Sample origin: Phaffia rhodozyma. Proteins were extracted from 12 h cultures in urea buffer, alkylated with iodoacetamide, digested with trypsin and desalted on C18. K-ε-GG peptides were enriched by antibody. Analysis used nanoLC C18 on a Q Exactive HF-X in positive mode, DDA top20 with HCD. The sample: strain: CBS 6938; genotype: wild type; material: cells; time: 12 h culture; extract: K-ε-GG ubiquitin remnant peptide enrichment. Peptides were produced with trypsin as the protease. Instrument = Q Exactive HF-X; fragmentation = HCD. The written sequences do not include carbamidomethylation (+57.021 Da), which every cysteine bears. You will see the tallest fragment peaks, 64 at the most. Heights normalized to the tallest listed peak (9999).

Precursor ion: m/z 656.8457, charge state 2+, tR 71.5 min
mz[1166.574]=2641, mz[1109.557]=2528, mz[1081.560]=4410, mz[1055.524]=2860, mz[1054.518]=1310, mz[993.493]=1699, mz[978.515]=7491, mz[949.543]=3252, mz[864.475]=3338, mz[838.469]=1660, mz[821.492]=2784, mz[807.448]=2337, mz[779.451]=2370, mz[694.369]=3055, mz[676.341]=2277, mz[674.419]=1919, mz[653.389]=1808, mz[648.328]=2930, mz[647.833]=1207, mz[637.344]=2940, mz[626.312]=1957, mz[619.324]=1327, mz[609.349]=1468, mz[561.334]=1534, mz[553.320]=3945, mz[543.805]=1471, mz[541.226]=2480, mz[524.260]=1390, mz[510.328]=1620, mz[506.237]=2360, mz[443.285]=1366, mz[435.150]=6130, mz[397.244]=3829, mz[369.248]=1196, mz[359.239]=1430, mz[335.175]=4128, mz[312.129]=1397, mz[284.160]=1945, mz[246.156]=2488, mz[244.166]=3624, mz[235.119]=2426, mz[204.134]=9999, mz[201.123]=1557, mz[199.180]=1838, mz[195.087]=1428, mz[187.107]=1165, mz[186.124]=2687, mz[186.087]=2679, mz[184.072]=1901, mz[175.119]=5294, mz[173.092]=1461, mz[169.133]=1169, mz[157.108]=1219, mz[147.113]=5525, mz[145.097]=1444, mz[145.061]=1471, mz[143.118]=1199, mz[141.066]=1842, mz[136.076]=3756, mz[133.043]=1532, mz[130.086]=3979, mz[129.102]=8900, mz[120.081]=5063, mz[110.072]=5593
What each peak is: 120.081 = imm. F | 129.102 = y1-H2O | 130.086 = y1-NH3 | 136.076 = imm. Y | 147.113 = y1 | 186.124 = y2-H2O | 187.107 = y2-NH3 | 204.134 = y2 | 335.175 = y3 | 506.237 = y5 | 524.260 = b4 | 609.349 = a5 | 619.324 = y6 | 637.344 = b5 | 647.833 = precursor-H2O++ | 648.328 = precursor-NH3++ | 676.341 = y7 | 694.369 = b6 | 779.451 = a7 | 807.448 = b7 | 864.475 = b8 | 978.515 = b9 | 1081.560 = a10 | 1109.557 = b10 | 1166.574 = b11
Leading candidate: RYGFIGLGNMGK (0.99)
Modified residues: none; Calculated monoisotopic mass: 1311.6758 Da; Matched intensity: 50%; Protein's organism: Phaffia rhodozyma; Order not shown by the fragments: R1-F4
Looks chimeric with: GGAGSGGGSCYGCGQVGHLAR, charge 3, m/z 655.62; its peaks: 175.119 = y1 | 186.087 = b3 | 246.156 = y2 | 359.239 = y3 | 553.320 = y5 | 1054.518 = y10